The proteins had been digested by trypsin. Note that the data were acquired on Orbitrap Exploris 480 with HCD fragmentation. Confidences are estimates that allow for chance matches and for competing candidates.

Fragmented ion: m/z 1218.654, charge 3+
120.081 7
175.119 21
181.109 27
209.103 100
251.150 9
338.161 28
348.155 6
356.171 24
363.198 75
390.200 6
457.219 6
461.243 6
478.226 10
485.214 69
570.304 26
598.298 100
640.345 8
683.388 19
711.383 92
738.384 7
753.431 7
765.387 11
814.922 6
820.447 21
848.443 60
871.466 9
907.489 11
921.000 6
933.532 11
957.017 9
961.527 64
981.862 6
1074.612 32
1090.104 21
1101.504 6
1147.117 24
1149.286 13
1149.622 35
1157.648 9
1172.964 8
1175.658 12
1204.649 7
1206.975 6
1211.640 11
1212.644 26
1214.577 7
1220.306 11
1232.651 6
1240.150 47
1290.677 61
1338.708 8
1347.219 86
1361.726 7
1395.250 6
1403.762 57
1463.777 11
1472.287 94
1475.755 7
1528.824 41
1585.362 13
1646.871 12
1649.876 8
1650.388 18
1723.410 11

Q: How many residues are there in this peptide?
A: The peptide is 33 residues long.

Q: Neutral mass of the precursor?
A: 3652.940 Da, from (m/z − 1.00728) × 3.

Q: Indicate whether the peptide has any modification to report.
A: No, nothing to report.

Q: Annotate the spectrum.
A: 209.103 = b_2+, 598.298 = b_5+, 1472.287 = y_27++, 711.383 = b_6+, 1347.219 = y_25++, 363.198 = y_3+, 485.214 = b_4+, 961.527 = b_8+, 1290.677 = y_24++, 848.443 = b_7+, 1403.762 = y_26++, 1240.150 = y_23++, 1528.824 = y_28++, 1149.622 = y_31+++ isotope, 1074.612 = b_9+, 338.161 = b_3-H2O+, 181.109 = a_2+, 1212.644 = p-H2O+++, 570.304 = a_5+, 1147.117 = y_21++, 356.171 = b_3+, 820.447 = a_7+, 175.119 = y_1+, 1090.104 = y_20++, 683.388 = a_6+, 1149.286 = y_31+++, 1585.362 = y_29++, 1175.658 = b_10+, 765.387 = y_14++, 933.532 = a_8+, 1463.777 = y_27-NH3++, 907.489 = b_16++, 1211.640 = y_22++, 478.226 = y_4+, 251.150 = internal-IH, 871.466 = y_16++, 957.017 = b_17++, 1157.648 = b_10-H2O+, 1338.708 = y_25-NH3++, 1172.964 = y_32+++, 1214.577 = y_11-NH3+, 1475.755 = b_13+, 738.384 = b_13++, 120.081 = immonium F, 1361.726 = b_12+, 457.219 = a_4+, 814.922 = y_15++, 348.155 = internal-AFE, 1395.250 = y_26-NH3++, 921.000 = y_17++, 390.200 = internal-FEI, 461.243 = internal-AFEI

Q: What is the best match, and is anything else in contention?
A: HAFEIIHLLTGENPLQVLVNAIINSGPREDSTR, 0.99